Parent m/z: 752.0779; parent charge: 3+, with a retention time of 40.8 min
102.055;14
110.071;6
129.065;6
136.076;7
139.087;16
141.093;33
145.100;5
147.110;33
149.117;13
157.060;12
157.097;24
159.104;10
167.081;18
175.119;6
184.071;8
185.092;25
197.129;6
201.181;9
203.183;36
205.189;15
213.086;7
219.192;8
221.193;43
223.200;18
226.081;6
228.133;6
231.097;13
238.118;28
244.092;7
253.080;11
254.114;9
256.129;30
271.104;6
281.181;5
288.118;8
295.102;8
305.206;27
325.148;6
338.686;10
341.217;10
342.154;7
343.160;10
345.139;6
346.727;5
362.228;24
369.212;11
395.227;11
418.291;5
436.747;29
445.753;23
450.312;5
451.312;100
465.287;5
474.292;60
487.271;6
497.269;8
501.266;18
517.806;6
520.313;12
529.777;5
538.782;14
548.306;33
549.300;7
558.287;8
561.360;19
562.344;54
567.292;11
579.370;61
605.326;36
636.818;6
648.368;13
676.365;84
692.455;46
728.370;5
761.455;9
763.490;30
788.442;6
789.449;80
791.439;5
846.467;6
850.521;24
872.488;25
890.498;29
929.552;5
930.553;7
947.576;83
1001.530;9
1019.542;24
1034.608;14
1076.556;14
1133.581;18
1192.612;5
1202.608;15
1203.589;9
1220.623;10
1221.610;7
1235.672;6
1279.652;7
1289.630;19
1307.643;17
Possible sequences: {"(+304.21)-GWGALTEGGSSPSALQK(+304.21)": "very strong"}
Formula: C85[13C]14H160N26[15N]2O31
Explained intensity: 68%
Backbone bonds with an ion: 16 of 16
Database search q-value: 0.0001
Order not shown by the fragments: none
Fragment assignments:
  102.055 imm(E)
  129.065 int(GA)
  157.097 int(SP-CO)
  167.081 int(SP-H2O)
  185.092 int(SP)
  213.086 int(TE-H2O)
  226.081 int(EGG-H2O)
  231.097 int(TE)
  238.118 int(PSA-H2O)
  244.092 int(EGG)
  256.129 int(PSA)
  288.118 int(TEG)
  343.160 int(SPSA)
  345.139 int(TEGG)
  346.727 y3++
  362.228 b1
  369.212 int(PSAL)
  451.312 y1
  465.287 y6-H2O++
  474.292 y6++
  497.269 int(PSALQ)
  517.806 y7++
  520.313 a2
  548.306 b2
  561.360 y2-H2O
  562.344 y2-NH3
  579.370 y2
  605.326 b3
  648.368 a4
  676.365 b4
  692.455 y3
  761.455 a5
  763.490 y4
  789.449 b5
  850.521 y5
  872.488 b6-H2O
  890.498 b6
  929.552 y6-H2O
  930.553 y6-NH3
  947.576 y6
  1001.530 b7-H2O
  1019.542 b7
  1034.608 y7
  1076.556 b8
  1133.581 b9
  1192.612 a10
  1202.608 b10-H2O
  1220.623 b10
  1235.672 y10
  1279.652 a11
  1289.630 b11-H2O
  1307.643 b11

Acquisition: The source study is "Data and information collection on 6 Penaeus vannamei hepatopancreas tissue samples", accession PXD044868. This one is from Penaeus vannamei. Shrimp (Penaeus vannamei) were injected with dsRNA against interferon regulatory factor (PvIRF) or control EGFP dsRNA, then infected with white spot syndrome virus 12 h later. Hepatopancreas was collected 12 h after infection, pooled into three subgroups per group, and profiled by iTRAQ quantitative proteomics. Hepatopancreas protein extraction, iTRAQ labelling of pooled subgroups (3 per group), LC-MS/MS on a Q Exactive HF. Conditions of this sample: material: hepatopancreas; treatment: white spot syndrome virus infection; time: 12 h post infection. Protease: trypsin. Instrument = Q Exactive HF.